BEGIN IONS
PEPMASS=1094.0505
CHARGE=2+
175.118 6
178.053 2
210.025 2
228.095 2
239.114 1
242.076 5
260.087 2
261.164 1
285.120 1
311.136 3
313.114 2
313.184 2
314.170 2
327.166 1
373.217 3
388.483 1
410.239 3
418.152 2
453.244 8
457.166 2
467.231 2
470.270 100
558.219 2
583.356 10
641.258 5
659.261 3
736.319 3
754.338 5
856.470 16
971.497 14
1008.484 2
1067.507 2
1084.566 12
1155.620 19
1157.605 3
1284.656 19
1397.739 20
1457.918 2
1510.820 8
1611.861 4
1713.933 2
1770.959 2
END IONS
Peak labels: y1 at 175.118, b3-H2O at 242.076, b3 at 260.087, b4-H2O at 313.114, int. LEA at 314.170, y3 at 373.217, b5 at 418.152, y4-NH3 at 453.244, b6-H2O at 457.166, y4 at 470.270, b7-H2O at 558.219, y5 at 583.356, b8-H2O at 659.261, y7 at 856.470, y8 at 971.497, y9 at 1084.566, y10 at 1155.620, y11 at 1284.656, y12 at 1397.739, y13 at 1510.820, y14 at 1611.861
Proposed sequence: DGSASGTTLLEALDC[Carbamidomethyl]ILPPTR (high, 99%)
Monoisotopic mass: 2186.0889 Da
Precursor error: -1.1 ppm
Bonds covered: 14 of 20
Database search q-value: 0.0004
From protein: Elongation factor 1-alpha 1 (Eef1a1, P10126)
Protein's organism: Mus musculus
Order not fixed by the main ion series: D1-S3, A4-S5, G6-T7, C15-I16, P19-T20

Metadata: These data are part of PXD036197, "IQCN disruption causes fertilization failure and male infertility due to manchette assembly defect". The sample material stems from Mus musculus. Digestion of the proteins employed trypsin. The measurements were made on Q Exactive HF. These are deconvoluted peaks, so an ion of higher charge, the precursor included, can appear at its 1+ m/z.